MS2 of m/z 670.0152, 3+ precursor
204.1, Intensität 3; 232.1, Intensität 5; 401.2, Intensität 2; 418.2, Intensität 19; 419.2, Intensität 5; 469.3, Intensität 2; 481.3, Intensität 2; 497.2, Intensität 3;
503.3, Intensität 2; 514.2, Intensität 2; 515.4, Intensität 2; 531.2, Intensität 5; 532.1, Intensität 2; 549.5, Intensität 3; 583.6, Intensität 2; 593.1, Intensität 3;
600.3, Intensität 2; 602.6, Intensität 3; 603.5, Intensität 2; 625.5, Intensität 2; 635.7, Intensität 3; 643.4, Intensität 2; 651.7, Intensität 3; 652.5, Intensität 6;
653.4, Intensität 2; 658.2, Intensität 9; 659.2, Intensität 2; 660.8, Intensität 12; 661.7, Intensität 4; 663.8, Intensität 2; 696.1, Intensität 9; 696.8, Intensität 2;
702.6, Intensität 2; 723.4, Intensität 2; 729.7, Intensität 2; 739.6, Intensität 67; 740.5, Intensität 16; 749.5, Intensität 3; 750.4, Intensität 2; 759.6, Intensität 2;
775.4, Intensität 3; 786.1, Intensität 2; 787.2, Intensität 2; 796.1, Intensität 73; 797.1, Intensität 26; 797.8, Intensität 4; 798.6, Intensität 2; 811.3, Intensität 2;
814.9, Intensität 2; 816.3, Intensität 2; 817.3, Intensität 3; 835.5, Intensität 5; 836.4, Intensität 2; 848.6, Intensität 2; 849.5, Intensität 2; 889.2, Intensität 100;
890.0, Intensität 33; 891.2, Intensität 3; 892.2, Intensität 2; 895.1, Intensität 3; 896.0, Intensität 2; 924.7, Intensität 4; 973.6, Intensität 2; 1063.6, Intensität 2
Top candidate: C(+57.02)AWISSVQDRPLSITFK
Confidence: almost certain, 99%
Modified residues: carbamidomethylation on C1 | Calculated monoisotopic mass: 2007.0248 Da | Mass error: -0.5 ppm | Bonds covered: 6 of 16 | Observed mass: 2007.024 Da | Order not fixed by the main ion series: V7-K17
Assignments:
a(2)	204.1
b(2)	232.1
b(3)	418.2
b(3) iso1	419.2
b(4)	531.2
b(4) iso1	532.1
y(11)(2+)	652.5
y(12)(2+)	696.1
y(13)(2+)	739.6
y(14)(2+)	796.1
y(15)(2+)	889.2
y(16)(2+)	924.7

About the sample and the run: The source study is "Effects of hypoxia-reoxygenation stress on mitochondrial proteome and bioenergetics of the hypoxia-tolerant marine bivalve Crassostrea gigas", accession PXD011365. Sample: Magallana gigas. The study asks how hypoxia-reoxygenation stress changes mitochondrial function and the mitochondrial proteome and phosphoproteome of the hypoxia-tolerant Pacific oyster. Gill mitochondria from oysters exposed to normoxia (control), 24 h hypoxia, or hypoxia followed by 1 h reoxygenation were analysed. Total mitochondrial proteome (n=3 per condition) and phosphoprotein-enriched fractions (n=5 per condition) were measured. Proteins were subjected to digestion with trypsin. MS2 resolution: low (0.5 m/z tolerance).